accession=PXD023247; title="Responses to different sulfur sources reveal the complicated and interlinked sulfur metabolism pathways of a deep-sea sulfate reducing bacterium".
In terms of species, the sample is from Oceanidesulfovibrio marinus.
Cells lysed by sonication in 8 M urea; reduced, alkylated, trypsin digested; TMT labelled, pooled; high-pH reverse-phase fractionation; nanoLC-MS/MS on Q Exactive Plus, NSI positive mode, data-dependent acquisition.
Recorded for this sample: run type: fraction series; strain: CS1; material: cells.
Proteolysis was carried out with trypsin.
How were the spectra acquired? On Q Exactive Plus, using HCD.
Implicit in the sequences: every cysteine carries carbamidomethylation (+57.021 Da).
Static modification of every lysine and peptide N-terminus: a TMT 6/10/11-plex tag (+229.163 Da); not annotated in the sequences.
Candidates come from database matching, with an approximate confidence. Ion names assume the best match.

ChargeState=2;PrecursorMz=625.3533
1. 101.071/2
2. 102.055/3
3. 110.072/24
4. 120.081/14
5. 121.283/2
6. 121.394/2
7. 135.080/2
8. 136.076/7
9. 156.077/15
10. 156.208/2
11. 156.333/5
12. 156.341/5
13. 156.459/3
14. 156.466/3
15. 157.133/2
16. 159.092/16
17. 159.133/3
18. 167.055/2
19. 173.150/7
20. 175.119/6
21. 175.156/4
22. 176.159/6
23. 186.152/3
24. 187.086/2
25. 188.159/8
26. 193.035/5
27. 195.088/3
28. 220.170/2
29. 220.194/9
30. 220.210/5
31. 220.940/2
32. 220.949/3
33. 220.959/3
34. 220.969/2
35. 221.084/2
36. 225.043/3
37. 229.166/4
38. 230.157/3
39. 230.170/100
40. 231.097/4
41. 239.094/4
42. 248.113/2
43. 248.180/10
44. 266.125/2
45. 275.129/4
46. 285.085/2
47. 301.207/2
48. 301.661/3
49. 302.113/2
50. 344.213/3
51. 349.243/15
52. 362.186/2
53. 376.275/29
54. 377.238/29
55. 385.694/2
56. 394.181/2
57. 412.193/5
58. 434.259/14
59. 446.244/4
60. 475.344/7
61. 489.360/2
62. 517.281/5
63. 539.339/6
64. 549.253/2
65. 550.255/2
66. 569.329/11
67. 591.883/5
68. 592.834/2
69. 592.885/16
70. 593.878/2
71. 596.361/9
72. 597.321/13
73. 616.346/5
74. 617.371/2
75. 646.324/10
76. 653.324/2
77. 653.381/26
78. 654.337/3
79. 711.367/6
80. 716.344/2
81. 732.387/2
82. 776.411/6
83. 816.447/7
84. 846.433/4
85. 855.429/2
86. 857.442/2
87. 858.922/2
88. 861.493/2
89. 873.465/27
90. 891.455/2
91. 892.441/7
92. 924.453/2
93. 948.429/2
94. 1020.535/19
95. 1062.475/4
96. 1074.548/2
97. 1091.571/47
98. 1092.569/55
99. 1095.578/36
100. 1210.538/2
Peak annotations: 120.081 is Imm-F, 136.076 is Imm-Y, 230.170 is whole tag, 349.243 is a1, 376.275 is y1, 377.238 is b1, 434.259 is b2, 539.339 is y2, 569.329 is a3, 596.361 is y3, 597.321 is b3, 616.346 is p-H2O^2+, 653.381 is y4, 711.367 is b5, 816.447 is y5, 873.465 is y6
Potential peptides:
- FGYGGYK, 0.99
Mods: only the fixed ones; Chemical formula: C55[13C]8H90N10[15N]2O14; Theoretical neutral mass: 1248.6909 Da; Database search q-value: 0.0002; From protein: SAM-dependent methyltransferase (DQK91_07725, A0A6P1ZKL2); Protein positions: 48-54; Neutral mass: 1248.692 Da